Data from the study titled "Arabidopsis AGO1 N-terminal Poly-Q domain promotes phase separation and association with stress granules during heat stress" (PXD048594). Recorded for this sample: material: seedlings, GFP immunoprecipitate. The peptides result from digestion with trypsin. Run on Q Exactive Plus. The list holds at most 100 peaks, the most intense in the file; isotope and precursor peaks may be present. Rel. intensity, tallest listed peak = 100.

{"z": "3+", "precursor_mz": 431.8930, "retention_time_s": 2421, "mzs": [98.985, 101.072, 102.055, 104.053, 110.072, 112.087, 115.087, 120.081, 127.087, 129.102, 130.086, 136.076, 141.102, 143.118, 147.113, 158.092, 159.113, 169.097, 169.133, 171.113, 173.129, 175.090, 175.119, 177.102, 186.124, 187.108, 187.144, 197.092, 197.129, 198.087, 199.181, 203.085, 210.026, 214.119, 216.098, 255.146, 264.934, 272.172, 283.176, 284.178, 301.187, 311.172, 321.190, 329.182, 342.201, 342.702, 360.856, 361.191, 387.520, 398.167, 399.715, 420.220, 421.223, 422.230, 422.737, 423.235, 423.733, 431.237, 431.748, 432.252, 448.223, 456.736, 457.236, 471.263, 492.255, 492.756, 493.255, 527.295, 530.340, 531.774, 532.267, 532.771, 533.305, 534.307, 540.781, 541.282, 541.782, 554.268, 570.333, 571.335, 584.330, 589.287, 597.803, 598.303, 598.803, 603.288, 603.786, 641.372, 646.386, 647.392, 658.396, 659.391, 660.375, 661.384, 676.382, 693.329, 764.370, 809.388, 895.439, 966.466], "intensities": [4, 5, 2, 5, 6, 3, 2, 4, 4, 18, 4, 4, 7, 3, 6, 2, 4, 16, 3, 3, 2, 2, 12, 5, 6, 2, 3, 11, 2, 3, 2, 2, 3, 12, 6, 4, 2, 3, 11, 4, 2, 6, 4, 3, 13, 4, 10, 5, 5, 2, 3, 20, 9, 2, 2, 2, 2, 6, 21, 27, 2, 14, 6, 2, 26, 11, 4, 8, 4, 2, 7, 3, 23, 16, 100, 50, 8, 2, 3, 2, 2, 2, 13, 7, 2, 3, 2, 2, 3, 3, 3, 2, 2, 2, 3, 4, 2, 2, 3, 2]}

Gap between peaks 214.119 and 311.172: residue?
The observed gap, 97.053, agrees with the residue mass of proline (P), 97.053.

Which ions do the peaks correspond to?
ion	m/z
y1	175.119
y2	272.172
y5	527.295
y6(2+)	342.201
y7(2+)	399.715
y8(2+)	456.736
y9(2+)	492.255
y10(2+)	540.781
y10(3+)	360.856
y11(2+)	597.803
b2	214.119
b3	311.172
y1-NH3	158.092
y2-NH3	255.146
y8-NH3	895.439
y8-NH3(2+)	448.223
y10-H2O(2+)	531.774
y10-NH3(2+)	532.267
y11-NH3(2+)	589.287
b2-NH3	197.092
a2	186.124
a3	283.176
internal-PA-CO	141.102
internal-PA	169.097
internal-PAND	398.167
internal-PANDR	554.268
imm. R-NH3	112.087
a3 iso1	284.178
y6(2+) iso1	342.702
y10(3+) iso1	361.191
y8(2+) iso1	457.236
y9(2+) iso1	492.756
y9(2+) iso2	493.255
y10-NH3(2+) iso1	532.771
y10(2+) iso1	541.282
y10(2+) iso2	541.782
y11(2+) iso1	598.303
y11(2+) iso2	598.803

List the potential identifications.
VNPANDRPSAPR
Probability: 99%